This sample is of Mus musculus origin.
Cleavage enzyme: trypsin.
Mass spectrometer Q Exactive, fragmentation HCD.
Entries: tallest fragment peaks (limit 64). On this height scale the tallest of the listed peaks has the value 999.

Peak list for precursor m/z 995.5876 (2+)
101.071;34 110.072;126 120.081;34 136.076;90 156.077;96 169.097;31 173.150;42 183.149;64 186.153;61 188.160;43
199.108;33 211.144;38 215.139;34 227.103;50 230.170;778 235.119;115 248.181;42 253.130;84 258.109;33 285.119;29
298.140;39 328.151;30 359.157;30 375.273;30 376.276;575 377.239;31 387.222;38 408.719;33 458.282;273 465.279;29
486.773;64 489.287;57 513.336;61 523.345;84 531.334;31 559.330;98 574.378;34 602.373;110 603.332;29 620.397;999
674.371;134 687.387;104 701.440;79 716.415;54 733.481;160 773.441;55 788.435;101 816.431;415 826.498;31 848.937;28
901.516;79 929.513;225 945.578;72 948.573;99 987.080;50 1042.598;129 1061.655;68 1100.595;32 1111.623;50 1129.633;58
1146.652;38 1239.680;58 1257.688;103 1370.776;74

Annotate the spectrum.
ion	m/z
y(1)	376.276
y(2)	523.345
y(3)	620.397
y(4)	733.481
y(6)	948.573
y(7)	1061.655
y(7)++	531.334
b(1)	458.282
b(2)	559.330
b(3)	687.387
b(4)	816.431
b(5)	929.513
b(6)	1042.598
b(7)	1129.633
b(8)	1257.688
b(9)	1370.776
b(7)-H2O	1111.623
b(8)-H2O	1239.680
a(4)	788.435
a(5)	901.516
precursor-NH3++	987.080
int LP-CO	183.149
int LP	211.144
int QE	258.109
int TQE	359.157
imm. Q	101.071
imm. F	120.081
cleaved tag	230.170

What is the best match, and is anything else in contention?
[TMT6plex]-K[Succinyl]TQEILSQLPFK[TMT6plex] - probable

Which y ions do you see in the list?
y1, y2, y3, y4, y6 and y7.

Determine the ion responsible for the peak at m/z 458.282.
m/z 458.282 is assigned as b(1), that is, the first residue (K), charge 1+.

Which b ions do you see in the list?
b1, b2, b3, b4, b5, b6, b7, b8 and b9.

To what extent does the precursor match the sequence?
Calculation gives m/z 995.5849, hence an error of +2.7 ppm.